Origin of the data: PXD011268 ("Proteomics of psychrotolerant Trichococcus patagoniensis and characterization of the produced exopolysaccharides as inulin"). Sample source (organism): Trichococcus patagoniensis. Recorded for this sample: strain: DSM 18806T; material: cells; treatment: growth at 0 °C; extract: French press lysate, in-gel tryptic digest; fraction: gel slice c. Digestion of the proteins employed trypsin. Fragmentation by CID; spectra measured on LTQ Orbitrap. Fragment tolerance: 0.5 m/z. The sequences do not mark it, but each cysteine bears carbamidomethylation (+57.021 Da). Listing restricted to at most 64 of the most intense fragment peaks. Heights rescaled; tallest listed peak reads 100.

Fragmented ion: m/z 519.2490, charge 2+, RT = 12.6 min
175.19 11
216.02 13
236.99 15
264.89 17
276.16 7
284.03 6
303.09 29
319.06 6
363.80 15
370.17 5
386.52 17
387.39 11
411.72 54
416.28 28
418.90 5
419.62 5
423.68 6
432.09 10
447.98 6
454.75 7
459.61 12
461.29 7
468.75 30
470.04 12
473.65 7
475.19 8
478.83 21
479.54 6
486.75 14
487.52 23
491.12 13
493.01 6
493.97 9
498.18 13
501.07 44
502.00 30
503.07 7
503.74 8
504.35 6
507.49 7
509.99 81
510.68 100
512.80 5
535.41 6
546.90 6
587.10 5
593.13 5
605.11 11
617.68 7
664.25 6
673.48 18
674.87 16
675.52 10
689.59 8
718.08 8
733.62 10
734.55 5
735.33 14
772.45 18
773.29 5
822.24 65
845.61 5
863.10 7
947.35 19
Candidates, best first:
  TNM(+15.99)QMLQR, 0.90
  TNMQM(+15.99)LQR, 0.05
Modified residues: oxidation on M3 | Elemental formula: C40H72N14O14S2 | Protein's organism: Trichococcus patagoniensis | Observed mass: 1036.483 Da
Fragment assignments (top candidate): 175.19 y1, 216.02 b2, 303.09 y2, 411.72 y6++, 416.28 y3, 468.75 y7++, 491.12 b4, 509.99 p-H2O++, 605.11 b5-NH3, 675.52 y5, 718.08 b6-NH3, 735.33 b6, 822.24 y6